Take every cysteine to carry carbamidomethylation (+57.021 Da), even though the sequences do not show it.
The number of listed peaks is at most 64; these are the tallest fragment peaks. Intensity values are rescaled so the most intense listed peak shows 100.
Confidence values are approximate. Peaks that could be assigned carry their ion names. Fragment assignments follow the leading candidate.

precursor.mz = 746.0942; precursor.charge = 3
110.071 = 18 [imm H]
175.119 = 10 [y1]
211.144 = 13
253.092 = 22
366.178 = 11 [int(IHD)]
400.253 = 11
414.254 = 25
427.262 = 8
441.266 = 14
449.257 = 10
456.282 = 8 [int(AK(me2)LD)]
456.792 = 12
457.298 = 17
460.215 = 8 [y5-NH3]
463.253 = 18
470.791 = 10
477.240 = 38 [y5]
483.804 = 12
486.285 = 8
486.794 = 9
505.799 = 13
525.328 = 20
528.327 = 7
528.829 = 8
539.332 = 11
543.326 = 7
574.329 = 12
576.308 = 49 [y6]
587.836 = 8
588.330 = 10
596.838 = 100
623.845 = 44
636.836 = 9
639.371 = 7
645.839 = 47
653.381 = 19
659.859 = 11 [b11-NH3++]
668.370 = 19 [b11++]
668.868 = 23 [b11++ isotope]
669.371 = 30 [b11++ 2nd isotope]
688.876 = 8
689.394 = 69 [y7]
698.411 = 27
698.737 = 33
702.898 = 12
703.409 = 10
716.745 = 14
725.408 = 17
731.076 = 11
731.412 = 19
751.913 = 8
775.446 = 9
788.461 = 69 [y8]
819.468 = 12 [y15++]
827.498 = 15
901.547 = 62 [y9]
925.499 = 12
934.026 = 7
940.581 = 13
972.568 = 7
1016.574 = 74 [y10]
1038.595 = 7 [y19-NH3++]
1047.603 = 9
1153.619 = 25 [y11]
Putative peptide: (me2)-DAK(me2)LDK(me2)SQIHDIVLVGGSTR
Est. probability: 0.40
Precursor neutral mass: 2235.261 Da

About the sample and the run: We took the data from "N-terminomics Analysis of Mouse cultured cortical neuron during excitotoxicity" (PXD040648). Organism of origin: Mus musculus. Sample conditions: strain: C57BL/6; material: primary cortical neurons (embryonic, 7 days in vitro); medium: neurobasal medium with B27; extract: N-terminal peptide enrichment (TAILS); fraction: fraction 2. The digestion used trypsin. MS2 spectra: HCD, acquired on LTQ Orbitrap.